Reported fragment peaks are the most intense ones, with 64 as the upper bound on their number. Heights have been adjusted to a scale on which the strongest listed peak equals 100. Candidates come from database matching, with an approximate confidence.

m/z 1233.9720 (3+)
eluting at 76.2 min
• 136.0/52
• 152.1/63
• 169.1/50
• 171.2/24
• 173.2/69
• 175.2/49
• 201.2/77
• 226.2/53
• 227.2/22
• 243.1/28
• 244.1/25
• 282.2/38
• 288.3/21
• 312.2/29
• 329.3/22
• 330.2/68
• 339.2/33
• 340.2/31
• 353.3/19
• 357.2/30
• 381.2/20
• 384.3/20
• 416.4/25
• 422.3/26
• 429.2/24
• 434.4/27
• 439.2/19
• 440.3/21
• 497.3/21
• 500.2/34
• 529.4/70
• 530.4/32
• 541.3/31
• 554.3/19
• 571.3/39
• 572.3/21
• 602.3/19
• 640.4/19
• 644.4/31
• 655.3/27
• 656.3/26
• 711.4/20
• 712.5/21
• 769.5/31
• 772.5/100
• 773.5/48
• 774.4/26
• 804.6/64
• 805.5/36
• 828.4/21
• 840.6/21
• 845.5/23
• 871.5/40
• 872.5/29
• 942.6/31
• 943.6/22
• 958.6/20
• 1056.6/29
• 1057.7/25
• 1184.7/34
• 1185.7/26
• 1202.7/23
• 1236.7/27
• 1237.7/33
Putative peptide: QYGPAASAVILPQLTSQN[Deamidated]VTFDNVQNAVGADLQIR
Certainty: very weak
Next best: QYGPAASAVILPQLTSQNVTFDN[Deamidated]VQNAVGADLQIR - very weak; QYGPAASAVILPQLTSQNVTFDNVQN[Deamidated]AVGADLQIR - very weak; QYGPAASAVILPQLTSQNVTFDNVQ[Deamidated]NAVGADLQIR - very weak
Fragment assignments for the first candidate:
• 136.0/52 immonium Y
• 152.1/63 n/a
• 169.1/50 n/a
• 171.2/24 n/a
• 173.2/69 n/a
• 175.2/49 y1
• 201.2/77 n/a
• 226.2/53 n/a
• 227.2/22 n/a
• 243.1/28 n/a
• 244.1/25 n/a
• 282.2/38 n/a
• 288.3/21 y2
• 312.2/29 n/a
• 329.3/22 n/a
• 330.2/68 n/a
• 339.2/33 n/a
• 340.2/31 n/a
• 353.3/19 n/a
• 357.2/30 n/a
• 381.2/20 n/a
• 384.3/20 n/a
• 416.4/25 y3
• 422.3/26 n/a
• 429.2/24 b4-17
• 434.4/27 n/a
• 439.2/19 n/a
• 440.3/21 n/a
• 497.3/21 n/a
• 500.2/34 b5-17
• 529.4/70 y4
• 530.4/32 y4 isotope
• 541.3/31 n/a
• 554.3/19 n/a
• 571.3/39 n/a
• 572.3/21 n/a
• 602.3/19 n/a
• 640.4/19 n/a
• 644.4/31 y5
• 655.3/27 n/a
• 656.3/26 n/a
• 711.4/20 n/a
• 712.5/21 n/a
• 769.5/31 n/a
• 772.5/100 y7
• 773.5/48 y7 isotope
• 774.4/26 n/a
• 804.6/64 n/a
• 805.5/36 n/a
• 828.4/21 b9-17
• 840.6/21 n/a
• 845.5/23 b9
• 871.5/40 y8
• 872.5/29 n/a
• 942.6/31 y9
• 943.6/22 y9 isotope
• 958.6/20 b10
• 1056.6/29 y10
• 1057.7/25 n/a
• 1184.7/34 y11
• 1185.7/26 y11 isotope
• 1202.7/23 y22^2
• 1236.7/27 n/a
• 1237.7/33 n/a

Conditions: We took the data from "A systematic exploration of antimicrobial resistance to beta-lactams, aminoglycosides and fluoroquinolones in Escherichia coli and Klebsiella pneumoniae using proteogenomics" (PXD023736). Sample species: Escherichia coli. Clinical Escherichia coli and Klebsiella pneumoniae isolates were profiled by whole genome sequencing, broth microdilution susceptibility testing and shotgun proteomics to see which antimicrobial resistance proteins can be detected by LC-MS/MS and explain resistance to beta-lactams, aminoglycosides and fluoroquinolones. Protein abundances, including porins, were compared between resistant and susceptible isolates. Conditions of this sample: material: cell pellet; medium: Mueller-Hinton II broth; time: overnight culture. Protease used: trypsin. Spectra were acquired by HCD fragmentation; the instrument was Orbitrap Fusion Lumos. Fragment m/z values are accurate only to about 0.5.